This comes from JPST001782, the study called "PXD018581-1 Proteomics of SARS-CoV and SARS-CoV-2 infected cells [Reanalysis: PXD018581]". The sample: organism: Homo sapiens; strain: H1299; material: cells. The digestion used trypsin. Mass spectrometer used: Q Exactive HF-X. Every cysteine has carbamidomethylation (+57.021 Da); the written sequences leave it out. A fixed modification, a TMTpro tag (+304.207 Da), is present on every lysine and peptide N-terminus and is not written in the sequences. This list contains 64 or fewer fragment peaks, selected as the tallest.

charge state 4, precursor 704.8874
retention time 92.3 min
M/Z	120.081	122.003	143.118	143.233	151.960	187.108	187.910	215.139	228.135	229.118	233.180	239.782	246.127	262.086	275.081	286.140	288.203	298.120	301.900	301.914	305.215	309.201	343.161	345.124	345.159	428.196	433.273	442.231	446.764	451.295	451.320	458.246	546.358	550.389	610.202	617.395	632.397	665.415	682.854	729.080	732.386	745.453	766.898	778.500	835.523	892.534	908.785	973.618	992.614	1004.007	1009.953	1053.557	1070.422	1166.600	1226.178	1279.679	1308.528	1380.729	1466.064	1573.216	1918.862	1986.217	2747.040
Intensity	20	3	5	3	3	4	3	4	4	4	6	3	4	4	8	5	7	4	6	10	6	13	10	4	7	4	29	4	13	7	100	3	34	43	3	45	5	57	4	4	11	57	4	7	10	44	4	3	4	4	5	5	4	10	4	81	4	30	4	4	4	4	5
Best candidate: QLAQFCNITTCLAVGGLDVK
Confidence: 99%
Monoisotopic mass: 2815.5222 Da; Mass error: -0.6 ppm; Share of listed intensity explained: 70%; Bonds covered: 12 of 19
Ions assigned: 451.320 -> y1, 1279.679 -> b8, 745.453 -> b4, 665.415 -> y3, 617.395 -> b3, 550.389 -> y2, 546.358 -> b2, 1380.729 -> b9, 433.273 -> b1, 120.081 -> imm. F, 343.161 -> internal GGLD, 1166.600 -> b7, 835.523 -> y5, 275.081 -> internal CN, 345.159 -> internal CLA, 778.500 -> y4, 305.215 -> tag ion, 286.140 -> internal GLD, 262.086 -> internal TC, 228.135 -> internal NI, 229.118 -> internal LD, 215.139 -> internal IT